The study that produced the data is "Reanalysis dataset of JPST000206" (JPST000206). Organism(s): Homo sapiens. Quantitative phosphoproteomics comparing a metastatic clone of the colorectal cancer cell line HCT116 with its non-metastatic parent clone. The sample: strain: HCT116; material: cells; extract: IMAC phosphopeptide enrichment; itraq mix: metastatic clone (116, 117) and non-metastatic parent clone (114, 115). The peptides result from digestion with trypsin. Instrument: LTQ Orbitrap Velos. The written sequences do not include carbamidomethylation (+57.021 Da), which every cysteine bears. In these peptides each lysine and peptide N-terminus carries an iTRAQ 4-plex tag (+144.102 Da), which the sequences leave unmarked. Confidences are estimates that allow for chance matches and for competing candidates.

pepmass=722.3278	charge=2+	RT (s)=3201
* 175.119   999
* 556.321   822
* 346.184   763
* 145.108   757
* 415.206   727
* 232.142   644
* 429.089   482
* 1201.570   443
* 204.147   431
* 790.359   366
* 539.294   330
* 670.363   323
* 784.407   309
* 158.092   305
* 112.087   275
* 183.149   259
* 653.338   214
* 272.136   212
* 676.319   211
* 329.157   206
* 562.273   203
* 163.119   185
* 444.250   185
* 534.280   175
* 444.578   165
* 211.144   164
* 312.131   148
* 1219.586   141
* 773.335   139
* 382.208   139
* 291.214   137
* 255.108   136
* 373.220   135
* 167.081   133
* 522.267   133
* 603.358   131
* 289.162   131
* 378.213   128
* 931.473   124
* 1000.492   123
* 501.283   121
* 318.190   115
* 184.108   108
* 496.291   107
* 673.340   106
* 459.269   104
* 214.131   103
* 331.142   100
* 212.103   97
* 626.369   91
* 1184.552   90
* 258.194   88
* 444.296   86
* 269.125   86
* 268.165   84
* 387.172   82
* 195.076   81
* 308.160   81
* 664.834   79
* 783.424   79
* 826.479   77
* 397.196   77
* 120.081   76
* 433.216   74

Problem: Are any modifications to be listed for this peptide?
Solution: Yes (phosphorylation on S3).

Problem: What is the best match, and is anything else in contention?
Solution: SNS(+79.97)FNNPLGNR, 0.98

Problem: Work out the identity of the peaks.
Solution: 175.119 -> y1; 289.162 -> y2; 459.269 -> y4; 556.321 -> y5; 670.363 -> y6; 784.407 -> y7; 931.473 -> y8; 232.142 -> b1; 346.184 -> b2; 158.092 -> y1-17; 272.136 -> y2-17; 539.294 -> y5-17; 653.338 -> y6-17; 329.157 -> b2-17; 415.206 -> b3-98; 562.273 -> b4-98; 676.319 -> b5-98; 790.359 -> b6-98; 1000.492 -> b8-98; 204.147 -> a1; 318.190 -> a2; 673.340 -> prec-98^2; 183.149 -> internal-PL-28; 184.108 -> internal-NP-28; 211.144 -> internal-PL; 212.103 -> internal-NP; 268.165 -> internal-PLG; 382.208 -> internal-NPLG; 112.087 -> Imm-R-17; 120.081 -> Imm-F; 145.108 -> cleaved tag